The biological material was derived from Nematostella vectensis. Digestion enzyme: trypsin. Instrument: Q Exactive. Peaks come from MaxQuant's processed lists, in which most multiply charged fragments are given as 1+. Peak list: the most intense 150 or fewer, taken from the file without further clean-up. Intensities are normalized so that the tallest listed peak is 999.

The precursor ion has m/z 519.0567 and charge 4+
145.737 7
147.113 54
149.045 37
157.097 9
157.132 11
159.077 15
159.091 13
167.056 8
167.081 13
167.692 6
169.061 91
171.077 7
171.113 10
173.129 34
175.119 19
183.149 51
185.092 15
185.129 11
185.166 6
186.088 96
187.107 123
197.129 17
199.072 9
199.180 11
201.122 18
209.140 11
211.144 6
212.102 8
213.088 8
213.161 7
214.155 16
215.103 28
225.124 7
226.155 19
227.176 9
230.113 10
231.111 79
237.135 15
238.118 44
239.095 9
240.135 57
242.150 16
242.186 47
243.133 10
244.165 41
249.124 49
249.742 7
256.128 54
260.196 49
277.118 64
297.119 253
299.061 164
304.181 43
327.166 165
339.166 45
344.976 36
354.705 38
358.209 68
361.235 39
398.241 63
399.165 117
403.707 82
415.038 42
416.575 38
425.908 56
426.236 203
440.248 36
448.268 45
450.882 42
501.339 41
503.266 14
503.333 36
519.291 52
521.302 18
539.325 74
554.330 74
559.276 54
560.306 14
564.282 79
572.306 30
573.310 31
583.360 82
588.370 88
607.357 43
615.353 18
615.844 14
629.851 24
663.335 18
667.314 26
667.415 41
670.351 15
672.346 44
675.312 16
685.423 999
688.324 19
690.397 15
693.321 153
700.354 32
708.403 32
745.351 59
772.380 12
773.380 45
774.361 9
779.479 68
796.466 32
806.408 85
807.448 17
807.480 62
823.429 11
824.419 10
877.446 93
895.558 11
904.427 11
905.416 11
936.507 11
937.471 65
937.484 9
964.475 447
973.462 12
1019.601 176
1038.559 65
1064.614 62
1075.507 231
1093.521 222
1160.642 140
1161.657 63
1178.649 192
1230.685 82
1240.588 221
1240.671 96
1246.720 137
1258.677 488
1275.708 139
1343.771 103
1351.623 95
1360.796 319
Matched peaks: 147.11 (y1); 212.10 (SAA-H2O internal); 230.11 (SAA internal); 238.12 (PSA-H2O internal); 242.15 (AAV internal); 242.19 (b2); 256.13 (PSA internal); 260.20 (y2); 304.18 (b5(2+)); 327.17 (PSAA internal); 354.71 (b6(2+)); 361.24 (b3-H2O); 425.91 (b11(3+)); 426.24 (PSAAV internal); 501.34 (y5); 588.37 (y6); 607.36 (b5); 629.85 (b11-NH3(2+)); 667.42 (y7-H2O); 685.42 (y7); 690.40 (b6-H2O); 708.40 (b6); 779.48 (a7); 807.48 (b7); 895.56 (y9); 936.51 (b8); 1064.61 (b9); 1160.64 (b10-H2O); 1178.65 (b10); 1258.68 (b11-NH3); 1275.71 (b11)
Top candidate: LKHVETVEKNPLPSAAVLK
Estimated confidence: 99%
Calculated mass: 2072.1994 Da
Intensity explained: 36%
Organism: Nematostella vectensis
Neutral mass: 2072.198 Da
Stretches of unproven order: L1-K2, H3-E5, A15-V17